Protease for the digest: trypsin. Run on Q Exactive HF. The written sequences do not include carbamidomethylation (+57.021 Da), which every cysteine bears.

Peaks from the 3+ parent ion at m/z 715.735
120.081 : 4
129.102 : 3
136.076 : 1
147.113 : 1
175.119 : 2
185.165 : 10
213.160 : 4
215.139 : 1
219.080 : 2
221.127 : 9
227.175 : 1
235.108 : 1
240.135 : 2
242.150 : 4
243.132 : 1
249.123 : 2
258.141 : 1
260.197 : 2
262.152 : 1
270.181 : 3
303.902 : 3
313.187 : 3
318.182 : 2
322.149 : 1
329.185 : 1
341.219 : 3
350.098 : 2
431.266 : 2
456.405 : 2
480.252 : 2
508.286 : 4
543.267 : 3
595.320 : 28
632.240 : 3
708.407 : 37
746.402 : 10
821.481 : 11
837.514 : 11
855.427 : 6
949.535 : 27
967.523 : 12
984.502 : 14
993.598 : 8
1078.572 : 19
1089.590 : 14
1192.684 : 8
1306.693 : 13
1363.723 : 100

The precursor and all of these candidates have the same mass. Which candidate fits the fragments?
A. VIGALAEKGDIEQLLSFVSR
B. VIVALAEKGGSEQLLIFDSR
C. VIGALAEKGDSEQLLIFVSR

Final answer: A, VIGALAEKGDIEQLLSFVSR.

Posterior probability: 99%
Fragment ions: 1363.723 = y12, 708.407 = y6, 595.320 = y5, 949.535 = y8, 1078.572 = y9, 1306.693 = y11, 821.481 = y7, 746.402 = y13 2+, 185.165 = a2, 242.150 = int(QL), 120.081 = imm F, 213.160 = b2, 508.286 = y4, 341.219 = b4, 313.187 = int(GALA), 270.181 = b3, 175.119 = y1, 227.175 = int(LL), 235.108 = int(SF), 215.139 = int(IE-CO), 243.132 = int(IE), 262.152 = y2